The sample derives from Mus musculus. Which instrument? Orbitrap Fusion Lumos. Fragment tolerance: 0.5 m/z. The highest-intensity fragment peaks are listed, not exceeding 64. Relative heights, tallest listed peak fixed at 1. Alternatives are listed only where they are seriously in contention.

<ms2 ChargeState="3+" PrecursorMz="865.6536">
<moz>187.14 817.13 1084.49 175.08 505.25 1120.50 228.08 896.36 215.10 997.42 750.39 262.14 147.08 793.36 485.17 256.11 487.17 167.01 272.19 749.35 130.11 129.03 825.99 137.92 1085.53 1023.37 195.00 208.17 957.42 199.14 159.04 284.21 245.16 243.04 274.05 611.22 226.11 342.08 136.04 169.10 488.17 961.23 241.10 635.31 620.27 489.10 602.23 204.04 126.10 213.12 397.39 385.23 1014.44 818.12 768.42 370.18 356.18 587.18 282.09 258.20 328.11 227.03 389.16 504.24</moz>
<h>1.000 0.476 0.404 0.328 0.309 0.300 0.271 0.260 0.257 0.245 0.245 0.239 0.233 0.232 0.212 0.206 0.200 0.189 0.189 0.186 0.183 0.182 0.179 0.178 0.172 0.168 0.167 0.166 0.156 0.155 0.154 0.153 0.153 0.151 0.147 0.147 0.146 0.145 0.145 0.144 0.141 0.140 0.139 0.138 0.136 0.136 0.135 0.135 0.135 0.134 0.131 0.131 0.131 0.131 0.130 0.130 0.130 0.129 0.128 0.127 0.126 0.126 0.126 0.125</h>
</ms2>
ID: DVGS(+79.97)ENDFADDEHSTFEDNESR
Confidence: 0.99
Close rivals: -
PTMs: phosphorylation on S4
Monoisotopic mass: 2593.9354 Da
Matched intensity: 36%
Bond coverage: 13 of 21
Protein: Sodium channel protein type 1 subunit alpha (Scn1a, A2APX8)
Protein positions: 583-604
Protein's organism: Mus musculus
Measured neutral mass: 2593.939 Da
Identified fragments:
- 175.08: y1+
- 187.14: a2+
- 215.10: b2+
- 245.16: y2-NH3+
- 262.14: y2+
- 272.19: b3+
- 505.25: y4+
- 602.23: y5-H2O+
- 611.22: y10++
- 620.27: y5+
- 749.35: y6+
- 896.36: y7+
- 957.42: y16++
- 997.42: y8+
- 1014.44: y17++
- 1084.49: y9+
- 1085.53: y9+ M+1